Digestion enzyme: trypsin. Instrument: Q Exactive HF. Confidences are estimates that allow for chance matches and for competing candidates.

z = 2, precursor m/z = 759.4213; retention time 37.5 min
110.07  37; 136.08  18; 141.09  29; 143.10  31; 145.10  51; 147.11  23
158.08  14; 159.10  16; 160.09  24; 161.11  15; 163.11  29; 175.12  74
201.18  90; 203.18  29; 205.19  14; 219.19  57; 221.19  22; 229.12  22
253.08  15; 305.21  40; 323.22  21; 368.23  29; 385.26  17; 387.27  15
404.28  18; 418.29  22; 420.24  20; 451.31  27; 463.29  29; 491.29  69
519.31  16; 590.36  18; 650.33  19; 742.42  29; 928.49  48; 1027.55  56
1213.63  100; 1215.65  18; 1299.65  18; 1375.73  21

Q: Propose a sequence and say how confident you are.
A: [iTRAQ8plex]-WVGEANTAPLR
Match probability: 99%

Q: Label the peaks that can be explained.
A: 175.12: y1, 385.26: y3, 742.42: y7, 928.49: y9, 1027.55: y10, 491.29: b1, 590.36: b2, 368.23: y3-17, 463.29: a1

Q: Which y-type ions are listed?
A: y1, y3, y7, y9 and y10.